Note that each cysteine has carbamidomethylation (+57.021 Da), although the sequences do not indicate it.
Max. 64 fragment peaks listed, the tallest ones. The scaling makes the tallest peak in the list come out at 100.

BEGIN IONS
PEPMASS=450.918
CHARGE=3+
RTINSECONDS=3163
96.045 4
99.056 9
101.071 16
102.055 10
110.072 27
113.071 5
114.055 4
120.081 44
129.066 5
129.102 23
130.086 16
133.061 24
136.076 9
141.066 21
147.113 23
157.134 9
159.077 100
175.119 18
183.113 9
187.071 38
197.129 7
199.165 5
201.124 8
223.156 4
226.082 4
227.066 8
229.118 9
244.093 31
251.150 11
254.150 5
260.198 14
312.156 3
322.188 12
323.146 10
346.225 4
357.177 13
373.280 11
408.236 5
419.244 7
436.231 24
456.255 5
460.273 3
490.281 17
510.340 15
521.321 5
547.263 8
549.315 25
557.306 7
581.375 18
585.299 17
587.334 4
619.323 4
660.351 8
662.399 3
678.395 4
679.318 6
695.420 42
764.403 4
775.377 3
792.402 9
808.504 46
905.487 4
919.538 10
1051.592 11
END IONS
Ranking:
1. DALDQLNAHLLK (confidence 99%)
Calculated mass: 1349.7303 Da
Bonds covered: 9 of 11
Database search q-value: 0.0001
Marked peaks: 147.113: y1 | 260.198: y2 | 373.280: y3 | 510.340: y4 | 581.375: y5 | 695.420: y6 | 808.504: y7 | 1051.592: y9 | 187.071: b2 | 129.102: y1-H2O | 130.086: y1-NH3 | 678.395: y6-NH3 | 919.538: y8-NH3 | 460.273: y8-NH3 2+ | 159.077: a2 | 201.124: int(LD-CO) | 223.156: int(HL-CO) | 229.118: int(LD) | 244.093: int(DQ) | 251.150: int(HL) | 322.188: int(AHL) | 323.146: int(NAH) | 357.177: int(LDQ) | 436.231: int(LNAH) | 101.071: imm(Q) | 110.072: imm(H)
Probable co-eluting peptide: RGELEFEALMR [z=3] - 175.119: y1 | 419.244: y3 | 456.255: b4 | 490.281: y4 | 585.299: b5 | 619.323: y5

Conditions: organism=Schistosoma mansoni. Experimental condition: material: esophageal fragment; time: adult, 45 days after mouse infection. The digesting enzyme was trypsin.